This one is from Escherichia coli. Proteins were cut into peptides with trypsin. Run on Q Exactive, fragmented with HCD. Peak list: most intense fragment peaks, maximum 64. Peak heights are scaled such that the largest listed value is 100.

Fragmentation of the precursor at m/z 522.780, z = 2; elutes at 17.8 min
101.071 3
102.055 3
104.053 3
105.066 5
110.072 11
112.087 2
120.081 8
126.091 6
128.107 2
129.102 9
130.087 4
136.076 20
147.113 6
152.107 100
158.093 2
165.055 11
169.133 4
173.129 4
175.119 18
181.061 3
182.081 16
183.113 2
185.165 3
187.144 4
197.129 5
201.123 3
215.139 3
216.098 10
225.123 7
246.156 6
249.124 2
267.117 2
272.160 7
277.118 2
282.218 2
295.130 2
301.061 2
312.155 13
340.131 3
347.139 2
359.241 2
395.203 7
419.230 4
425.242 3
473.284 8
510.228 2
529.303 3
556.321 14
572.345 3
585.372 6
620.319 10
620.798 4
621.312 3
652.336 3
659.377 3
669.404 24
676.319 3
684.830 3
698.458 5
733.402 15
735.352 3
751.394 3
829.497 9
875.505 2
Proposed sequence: DK(+68.03)LM(+15.99)NLAR
Match probability: 99%
Molecular formula: C44H77N13O14S | Calculated monoisotopic mass: 1043.5434 Da | Explained intensity: 26% | Backbone bonds with an ion: 6 of 7 | From protein: DNA-binding dual transcriptional regulator OmpR (ompR, P0AA18) | Neutral mass: 1043.545 Da
What each peak is:
101.071 3 unknown
102.055 3 unknown
104.053 3 immonium M
105.066 5 unknown
110.072 11 unknown
112.087 2 immonium R-17
120.081 8 unknown
126.091 6 unknown
128.107 2 unknown
129.102 9 unknown
130.087 4 unknown
136.076 20 unknown
147.113 6 unknown
152.107 100 unknown
158.093 2 y1-17
165.055 11 unknown
169.133 4 unknown
173.129 4 unknown
175.119 18 y1
181.061 3 unknown
182.081 16 unknown
183.113 2 unknown
185.165 3 unknown
187.144 4 unknown
197.129 5 unknown
201.123 3 unknown
215.139 3 unknown
216.098 10 unknown
225.123 7 unknown
246.156 6 y2
249.124 2 unknown
267.117 2 unknown
272.160 7 unknown
277.118 2 unknown
282.218 2 unknown
295.130 2 b2-17
301.061 2 unknown
312.155 13 b2
340.131 3 unknown
347.139 2 unknown
359.241 2 y3
395.203 7 unknown
419.230 4 unknown
425.242 3 b3
473.284 8 y4
510.228 2 unknown
529.303 3 unknown
556.321 14 y5-64
572.345 3 unknown
585.372 6 unknown
620.319 10 y5
620.798 4 unknown
621.312 3 unknown
652.336 3 unknown
659.377 3 unknown
669.404 24 y6-64
676.319 3 unknown
684.830 3 unknown
698.458 5 unknown
733.402 15 y6
735.352 3 unknown
751.394 3 unknown
829.497 9 unknown
875.505 2 unknown